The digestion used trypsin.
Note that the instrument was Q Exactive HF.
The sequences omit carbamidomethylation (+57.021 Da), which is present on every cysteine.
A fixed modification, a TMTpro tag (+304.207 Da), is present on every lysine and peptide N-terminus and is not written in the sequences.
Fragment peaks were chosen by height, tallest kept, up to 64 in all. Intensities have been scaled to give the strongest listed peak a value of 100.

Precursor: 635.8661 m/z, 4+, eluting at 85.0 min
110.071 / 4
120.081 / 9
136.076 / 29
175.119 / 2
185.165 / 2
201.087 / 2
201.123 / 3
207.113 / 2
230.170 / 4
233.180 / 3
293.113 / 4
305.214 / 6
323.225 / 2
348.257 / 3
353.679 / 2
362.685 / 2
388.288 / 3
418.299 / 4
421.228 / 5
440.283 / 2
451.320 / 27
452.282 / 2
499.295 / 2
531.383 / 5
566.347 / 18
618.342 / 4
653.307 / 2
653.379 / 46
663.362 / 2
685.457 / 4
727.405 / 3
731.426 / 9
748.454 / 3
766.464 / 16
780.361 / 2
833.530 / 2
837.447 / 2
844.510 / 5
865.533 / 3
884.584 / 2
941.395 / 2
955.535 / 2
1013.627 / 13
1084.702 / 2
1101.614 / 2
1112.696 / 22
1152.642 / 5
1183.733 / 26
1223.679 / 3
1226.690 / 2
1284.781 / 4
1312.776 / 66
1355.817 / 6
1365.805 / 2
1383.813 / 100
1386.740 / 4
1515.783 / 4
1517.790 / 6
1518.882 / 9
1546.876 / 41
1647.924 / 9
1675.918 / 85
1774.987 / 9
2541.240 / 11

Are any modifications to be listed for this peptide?
None.

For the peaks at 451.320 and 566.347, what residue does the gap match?
The two peaks differ by 115.027; this matches aspartate (D), residue mass 115.027.

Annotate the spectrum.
{"451.320": "y1 +K", "566.347": "y2 +D", "653.379": "y3 +S", "766.464": "y4 +L", "865.533": "y5 +V", "452.282": "b1 +F", "884.584": "b2 +K", "1013.627": "b3 +E", "1112.696": "b4 +V", "1183.733": "b5 +A", "1312.776": "b6 +E", "1383.813": "b7 +A", "1546.876": "b8 +Y", "1675.918": "b9 +E", "1774.987": "b10 +V", "748.454": "y4-H2O", "1365.805": "b7-H2O", "1084.702": "a4", "1284.781": "a6", "1355.817": "a7", "1518.882": "a8", "1647.924": "a9", "201.087": "int(AE)", "201.123": "int(LS)", "293.113": "int(YE)", "120.081": "imm(F)", "136.076": "imm(Y)", "305.214": "cleaved tag"}

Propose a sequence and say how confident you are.
FKEVAEAYEVLSDK
How sure: 0.99